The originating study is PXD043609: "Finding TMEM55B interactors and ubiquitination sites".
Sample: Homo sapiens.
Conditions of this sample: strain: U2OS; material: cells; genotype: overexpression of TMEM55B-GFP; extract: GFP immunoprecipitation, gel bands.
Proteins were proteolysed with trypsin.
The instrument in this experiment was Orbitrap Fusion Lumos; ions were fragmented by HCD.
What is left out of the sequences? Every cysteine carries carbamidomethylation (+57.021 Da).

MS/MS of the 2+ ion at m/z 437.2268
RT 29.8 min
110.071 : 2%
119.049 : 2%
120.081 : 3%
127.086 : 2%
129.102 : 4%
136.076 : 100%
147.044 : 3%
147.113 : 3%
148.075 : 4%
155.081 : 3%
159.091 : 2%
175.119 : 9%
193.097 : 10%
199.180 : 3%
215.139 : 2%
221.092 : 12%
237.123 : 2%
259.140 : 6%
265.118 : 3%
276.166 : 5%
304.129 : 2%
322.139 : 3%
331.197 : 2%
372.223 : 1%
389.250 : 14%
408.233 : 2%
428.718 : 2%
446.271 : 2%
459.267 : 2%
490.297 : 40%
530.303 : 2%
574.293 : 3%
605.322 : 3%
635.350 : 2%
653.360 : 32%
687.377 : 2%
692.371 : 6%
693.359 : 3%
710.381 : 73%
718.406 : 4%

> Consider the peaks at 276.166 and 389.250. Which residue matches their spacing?
With a residue mass of 113.084, leucine or isoleucine (L/I) matches the gap of 113.084.

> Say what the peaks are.
136.076 Imm-Y; 175.119 y1; 193.097 a2; 215.139 int. TI; 221.092 b2; 237.123 int. YT-CO; 259.140 y2-NH3; 265.118 int. YT; 276.166 y2; 304.129 int. GYT-H2O; 322.139 int. GYT; 372.223 y3-NH3; 389.250 y3; 428.718 parent-NH3(2+); 490.297 y4; 635.350 y5-H2O; 653.360 y5; 692.371 y6-H2O; 693.359 y6-NH3; 710.381 y6

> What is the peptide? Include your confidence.
YGYTITR
Conf.: confident, 99%